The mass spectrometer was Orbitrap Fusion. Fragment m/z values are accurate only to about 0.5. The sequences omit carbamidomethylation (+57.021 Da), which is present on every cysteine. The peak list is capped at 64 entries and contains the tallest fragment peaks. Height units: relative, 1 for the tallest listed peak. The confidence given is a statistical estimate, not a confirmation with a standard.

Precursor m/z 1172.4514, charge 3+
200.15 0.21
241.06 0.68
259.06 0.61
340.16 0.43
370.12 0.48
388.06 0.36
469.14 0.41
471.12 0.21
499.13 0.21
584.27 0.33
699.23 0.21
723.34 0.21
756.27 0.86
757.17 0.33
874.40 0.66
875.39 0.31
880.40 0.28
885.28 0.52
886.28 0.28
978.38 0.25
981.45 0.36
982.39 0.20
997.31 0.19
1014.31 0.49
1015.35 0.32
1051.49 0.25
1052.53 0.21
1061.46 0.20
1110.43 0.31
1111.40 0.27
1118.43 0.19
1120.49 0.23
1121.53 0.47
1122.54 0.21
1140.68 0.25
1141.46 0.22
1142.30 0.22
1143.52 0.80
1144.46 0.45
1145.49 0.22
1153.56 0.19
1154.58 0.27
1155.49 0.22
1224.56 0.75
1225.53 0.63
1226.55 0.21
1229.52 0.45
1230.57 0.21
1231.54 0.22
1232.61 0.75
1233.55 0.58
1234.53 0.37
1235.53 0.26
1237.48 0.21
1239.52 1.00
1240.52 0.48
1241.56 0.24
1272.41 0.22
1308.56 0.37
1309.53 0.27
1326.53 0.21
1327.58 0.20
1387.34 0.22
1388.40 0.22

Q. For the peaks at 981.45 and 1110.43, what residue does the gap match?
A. A difference of 128.98 is observed; it matches glutamate (E), residue mass 129.04.

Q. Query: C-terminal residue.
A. K = lysine.

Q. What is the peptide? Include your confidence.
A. NLK[Label:13C(6)15N(2)]TEEEEEEEEEEEEDDEEEEGDDEGQK[Label:13C(6)15N(2)]
How sure: very high, 99%
Other possibilities: -

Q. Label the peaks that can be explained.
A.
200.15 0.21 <a2>
241.06 0.68 <?>
259.06 0.61 <?>
340.16 0.43 <y3>
370.12 0.48 <?>
388.06 0.36 <?>
469.14 0.41 <y4>
471.12 0.21 <?>
499.13 0.21 <?>
584.27 0.33 <y5>
699.23 0.21 <y6>
723.34 0.21 <b6>
756.27 0.86 <y7>
757.17 0.33 <y7 iso1>
874.40 0.66 <?>
875.39 0.31 <?>
880.40 0.28 <?>
885.28 0.52 <y8>
886.28 0.28 <y8 iso1>
978.38 0.25 <?>
981.45 0.36 <b8>
982.39 0.20 <b8 iso1>
997.31 0.19 <y9-17>
1014.31 0.49 <y9>
1015.35 0.32 <y9 iso1>
1051.49 0.25 <?>
1052.53 0.21 <?>
1061.46 0.20 <?>
1110.43 0.31 <b9>
1111.40 0.27 <b9 iso1>
1118.43 0.19 <?>
1120.49 0.23 <?>
1121.53 0.47 <?>
1122.54 0.21 <?>
1140.68 0.25 <?>
1141.46 0.22 <?>
1142.30 0.22 <?>
1143.52 0.80 <y10>
1144.46 0.45 <y10 iso1>
1145.49 0.22 <?>
1153.56 0.19 <?>
1154.58 0.27 <?>
1155.49 0.22 <?>
1224.56 0.75 <?>
1225.53 0.63 <?>
1226.55 0.21 <?>
1229.52 0.45 <?>
1230.57 0.21 <?>
1231.54 0.22 <?>
1232.61 0.75 <?>
1233.55 0.58 <?>
1234.53 0.37 <?>
1235.53 0.26 <?>
1237.48 0.21 <?>
1239.52 1.00 <b10>
1240.52 0.48 <b10 iso1>
1241.56 0.24 <?>
1272.41 0.22 <y11>
1308.56 0.37 <?>
1309.53 0.27 <?>
1326.53 0.21 <?>
1327.58 0.20 <?>
1387.34 0.22 <y12>
1388.40 0.22 <y12 iso1>

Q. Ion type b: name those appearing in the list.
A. b6, b8, b9 and b10.

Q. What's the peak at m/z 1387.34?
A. The ion y12 accounts for m/z 1387.34: the last 12 residues (DEEEEGDDEGQK), charge 1+.

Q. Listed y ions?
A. y3, y4, y5, y6, y7, y8, y9, y10, y11 and y12.

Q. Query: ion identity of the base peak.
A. Assignment for m/z 1239.52: b10, i.e. the first 10 residues (NLKTEEEEEE), charge 1+.